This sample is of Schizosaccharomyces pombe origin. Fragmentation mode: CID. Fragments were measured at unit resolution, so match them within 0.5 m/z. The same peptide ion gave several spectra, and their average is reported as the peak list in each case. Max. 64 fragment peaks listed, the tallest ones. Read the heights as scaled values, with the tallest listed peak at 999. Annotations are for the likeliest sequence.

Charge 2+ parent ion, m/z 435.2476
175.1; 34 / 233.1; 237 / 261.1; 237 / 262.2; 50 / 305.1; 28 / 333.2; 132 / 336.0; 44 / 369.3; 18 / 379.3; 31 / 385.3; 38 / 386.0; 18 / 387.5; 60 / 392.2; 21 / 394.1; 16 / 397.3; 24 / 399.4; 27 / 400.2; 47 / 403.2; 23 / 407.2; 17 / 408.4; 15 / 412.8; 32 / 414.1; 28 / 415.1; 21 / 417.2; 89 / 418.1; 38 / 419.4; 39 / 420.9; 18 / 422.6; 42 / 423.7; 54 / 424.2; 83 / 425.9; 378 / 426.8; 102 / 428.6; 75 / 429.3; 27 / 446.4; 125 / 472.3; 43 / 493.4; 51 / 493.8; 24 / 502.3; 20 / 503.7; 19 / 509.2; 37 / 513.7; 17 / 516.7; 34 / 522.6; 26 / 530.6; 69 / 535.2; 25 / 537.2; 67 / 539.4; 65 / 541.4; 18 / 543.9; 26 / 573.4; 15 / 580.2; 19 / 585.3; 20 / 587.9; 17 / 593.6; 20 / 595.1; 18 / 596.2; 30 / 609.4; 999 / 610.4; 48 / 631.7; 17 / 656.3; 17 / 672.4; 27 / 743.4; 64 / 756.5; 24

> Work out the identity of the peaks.
175.1: y1+ +R, 333.2: y3+ +AS, 446.4: y4+ +L, 609.4: y5+ +Y, 756.5: y6+ +F, 261.1: b2+ +LF, 424.2: b3+ +Y, 537.2: b4+ +L, 429.3: y4-NH3+, 233.1: a2+, 425.9: p-H2O++, 610.4: y5+ isotope

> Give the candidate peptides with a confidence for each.
LFYLASR
Probability: 99%